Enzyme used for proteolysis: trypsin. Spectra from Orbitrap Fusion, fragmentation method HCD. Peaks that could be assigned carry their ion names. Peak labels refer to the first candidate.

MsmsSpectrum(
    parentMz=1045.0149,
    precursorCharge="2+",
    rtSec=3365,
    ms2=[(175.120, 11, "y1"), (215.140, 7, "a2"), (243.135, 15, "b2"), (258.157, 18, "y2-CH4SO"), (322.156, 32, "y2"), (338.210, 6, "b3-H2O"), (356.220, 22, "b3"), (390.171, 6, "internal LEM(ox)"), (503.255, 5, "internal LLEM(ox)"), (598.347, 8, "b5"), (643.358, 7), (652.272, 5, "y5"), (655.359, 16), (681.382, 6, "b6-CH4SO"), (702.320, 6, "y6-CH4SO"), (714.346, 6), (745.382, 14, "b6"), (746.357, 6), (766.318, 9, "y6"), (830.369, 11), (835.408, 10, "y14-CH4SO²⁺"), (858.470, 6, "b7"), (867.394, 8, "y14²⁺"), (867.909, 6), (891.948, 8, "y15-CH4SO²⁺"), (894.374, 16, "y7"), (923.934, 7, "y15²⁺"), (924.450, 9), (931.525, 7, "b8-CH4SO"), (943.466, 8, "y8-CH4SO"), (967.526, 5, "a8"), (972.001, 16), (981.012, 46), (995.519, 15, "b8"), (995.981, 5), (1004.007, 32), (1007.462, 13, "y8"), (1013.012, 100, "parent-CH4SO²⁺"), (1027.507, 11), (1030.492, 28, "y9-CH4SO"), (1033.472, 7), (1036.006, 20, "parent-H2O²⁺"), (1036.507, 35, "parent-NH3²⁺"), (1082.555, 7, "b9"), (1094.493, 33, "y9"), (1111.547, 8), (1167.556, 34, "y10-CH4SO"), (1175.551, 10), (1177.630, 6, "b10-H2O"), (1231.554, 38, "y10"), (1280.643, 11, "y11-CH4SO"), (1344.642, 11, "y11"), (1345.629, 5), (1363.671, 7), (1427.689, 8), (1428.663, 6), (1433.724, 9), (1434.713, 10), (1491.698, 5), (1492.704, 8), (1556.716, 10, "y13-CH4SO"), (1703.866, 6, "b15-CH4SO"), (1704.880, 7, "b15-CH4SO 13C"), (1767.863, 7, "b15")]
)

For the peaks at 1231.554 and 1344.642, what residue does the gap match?
Gap 113.088: leucine or isoleucine (L/I), residue mass 113.084.

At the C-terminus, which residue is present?
R, that is, arginine.

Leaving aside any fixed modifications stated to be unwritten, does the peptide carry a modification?
Yes, list oxidation on M6 and oxidation on M16.

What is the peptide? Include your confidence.
EILLEM(ox)IHSIQNSQDM(ox)R
Reliability: 99%

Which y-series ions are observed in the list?
y1, y2, y5, y6, y7, y8, y9, y10, y11, y14 and y15.

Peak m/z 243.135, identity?
m/z 243.135 = b2; the first 2 residues (EI), charge 1+.

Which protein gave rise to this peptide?
BAG family molecular chaperone regulator 2 (BAG2, O95816), residues 54 to 70.